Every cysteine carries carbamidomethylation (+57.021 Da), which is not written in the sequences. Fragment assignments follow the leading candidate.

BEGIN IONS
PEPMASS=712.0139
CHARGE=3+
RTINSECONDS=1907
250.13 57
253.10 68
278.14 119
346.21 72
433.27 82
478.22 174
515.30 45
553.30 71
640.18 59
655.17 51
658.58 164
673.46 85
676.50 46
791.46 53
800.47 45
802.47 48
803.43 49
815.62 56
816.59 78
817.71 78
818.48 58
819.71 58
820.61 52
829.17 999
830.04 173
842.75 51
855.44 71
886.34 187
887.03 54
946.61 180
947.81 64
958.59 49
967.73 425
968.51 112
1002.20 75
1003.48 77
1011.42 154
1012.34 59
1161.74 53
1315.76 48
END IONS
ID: none found
Precursor neutral mass: 2133.020 Da

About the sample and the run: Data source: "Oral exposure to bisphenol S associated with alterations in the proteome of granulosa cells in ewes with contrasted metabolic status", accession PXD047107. The analysed material came from Ovis aries. Recorded for this sample: strain: Ile-de-France; material: granulosa cells from preovulatory follicles; fraction: gel band 4. The protease here was trypsin. The measurements were made on LTQ Orbitrap Velos. Low-resolution MS/MS; allow 0.5 m/z on fragment masses.